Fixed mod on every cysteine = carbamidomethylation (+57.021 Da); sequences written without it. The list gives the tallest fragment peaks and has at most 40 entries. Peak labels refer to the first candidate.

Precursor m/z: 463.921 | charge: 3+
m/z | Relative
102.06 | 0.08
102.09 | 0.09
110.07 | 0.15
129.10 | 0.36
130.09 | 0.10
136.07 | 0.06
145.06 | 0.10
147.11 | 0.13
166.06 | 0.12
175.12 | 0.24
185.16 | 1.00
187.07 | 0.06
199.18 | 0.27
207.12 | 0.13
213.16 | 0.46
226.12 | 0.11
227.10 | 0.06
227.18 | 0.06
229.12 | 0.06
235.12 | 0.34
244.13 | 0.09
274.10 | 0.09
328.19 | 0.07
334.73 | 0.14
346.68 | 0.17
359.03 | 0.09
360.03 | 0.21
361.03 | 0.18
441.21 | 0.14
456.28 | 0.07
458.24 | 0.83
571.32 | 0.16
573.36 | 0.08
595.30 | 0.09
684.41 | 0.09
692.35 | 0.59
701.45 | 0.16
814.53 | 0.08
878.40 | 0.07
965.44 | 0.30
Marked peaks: 175.12 (y1 +R), 458.24 (y4 +PGE), 595.30 (y5 +H), 692.35 (y6 +P), 346.68 (y6(2+)), 878.40 (y8 +GE), 965.44 (y9 +S), 213.16 (b2 +VL), 441.21 (y4-NH3), 185.16 (a2), 145.06 (int. SG), 187.07 (int. GE), 199.18 (int. LL-CO), 207.12 (int. PH-CO), 226.12 (int. VSG-H2O), 227.10 (int. EP), 227.18 (int. LL), 235.12 (int. PH), 244.13 (int. VSG), 274.10 (int. SGE), 102.06 (imm. E), 110.07 (imm. H)
Proposed peptide: VLLVSGEPHPGER (prob. 99%)
PTMs: none
Chemical formula: C61H100N18O19
Monoisotopic mass: 1388.7412 Da
Share of listed intensity explained: 71%
Bonds covered: 7 of 12

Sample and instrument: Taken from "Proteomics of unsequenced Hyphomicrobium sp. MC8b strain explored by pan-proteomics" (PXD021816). The sample comes from Hyphomicrobium sp. MC8b. Sample details: strain: MC8b; material: cells; medium: mineral minimal medium; time: exponential phase; genome: PRJEB40967. For digestion, trypsin was used. The peptides were measured on Q Exactive HF.